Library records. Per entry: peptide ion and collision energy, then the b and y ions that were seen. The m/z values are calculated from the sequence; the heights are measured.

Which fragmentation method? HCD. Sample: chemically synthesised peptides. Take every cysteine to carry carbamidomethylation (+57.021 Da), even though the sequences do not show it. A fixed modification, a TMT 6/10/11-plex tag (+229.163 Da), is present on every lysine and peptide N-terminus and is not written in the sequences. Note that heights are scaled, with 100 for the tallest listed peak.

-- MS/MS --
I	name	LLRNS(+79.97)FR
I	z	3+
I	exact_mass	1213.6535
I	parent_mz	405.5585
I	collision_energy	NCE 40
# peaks
175.119 71 y1
306.723 42 b3(2+)
322.187 29 y2
343.254 100 b1
363.745 19 b4(2+)
456.338 39 b2
612.439 3 b3

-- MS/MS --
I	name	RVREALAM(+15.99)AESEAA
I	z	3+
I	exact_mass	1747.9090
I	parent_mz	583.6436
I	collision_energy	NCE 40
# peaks
161.092 100 y2
321.224 14 b3(2+)
385.745 8 b4(2+)
386.271 9 b1
421.264 10 b5(2+)
477.806 19 b6(2+)
513.325 83 b7(2+)
586.842 58 b8(2+)
622.361 30 b9(2+)
686.882 44 b10(2+)
730.398 16 b11(2+)
794.919 14 b12(2+)

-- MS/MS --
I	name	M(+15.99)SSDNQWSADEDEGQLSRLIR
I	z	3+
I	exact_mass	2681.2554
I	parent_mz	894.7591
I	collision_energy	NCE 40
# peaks
175.119 100 y1
279.198 2 y4(2+)
288.203 13 y2
322.714 3 y5(2+)
377.206 7 b1
379.256 4 y6(2+)
401.287 20 y3
443.285 2 y7(2+)
464.238 5 b2
471.796 39 y8(2+)
536.317 97 y9(2+)
551.270 5 b3
557.388 2 y4
593.831 13 y10(2+)
644.420 5 y5
658.352 51 y11(2+)
666.297 12 b4
715.865 6 y12(2+)
751.384 6 y13(2+)
757.504 4 y6
780.340 10 b5
794.900 8 y14(2+)
885.563 2 y7
887.940 9 y15(2+)
908.398 15 b6
942.584 12 y8
951.969 2 y16(2+)
1008.990 26 y17(2+)
1066.504 5 y18(2+)
1071.627 18 y9
1094.477 3 b7
1110.020 15 y19(2+)
1153.536 10 y20(2+)
1186.654 5 y10
1315.696 8 y11
1430.723 2 y12
1501.760 2 y13
1588.792 3 y14

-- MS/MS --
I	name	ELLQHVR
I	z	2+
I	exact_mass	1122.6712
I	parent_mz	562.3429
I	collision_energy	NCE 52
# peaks
175.119 82 y1
274.187 11 y2
359.213 100 b1
411.246 6 y3
472.297 95 b2
539.305 3 y4
585.381 53 b3
652.389 4 y5
713.440 17 b4
765.473 3 y6

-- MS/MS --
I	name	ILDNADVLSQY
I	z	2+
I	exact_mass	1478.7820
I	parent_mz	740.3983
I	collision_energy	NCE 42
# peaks
182.081 5 y1
343.254 15 b1
456.338 10 b2
571.365 26 b3
685.408 21 b4
756.445 8 b5
871.472 100 b6
970.541 12 b7
1083.625 1 b8

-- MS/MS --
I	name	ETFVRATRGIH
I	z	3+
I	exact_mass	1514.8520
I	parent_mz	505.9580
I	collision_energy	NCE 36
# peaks
156.077 100 y1
269.161 4 y2
326.182 5 y3
327.688 2 y6(2+)
359.213 10 b1
431.753 13 b5(2+)
455.272 4 y8(2+)
467.271 1 b6(2+)
482.283 2 y4
517.795 4 b7(2+)
528.807 2 y9(2+)
579.331 20 y10(2+)
583.331 5 y5
595.846 3 b8(2+)
607.329 33 b3
624.357 6 b9(2+)
654.368 15 y6
706.397 9 b4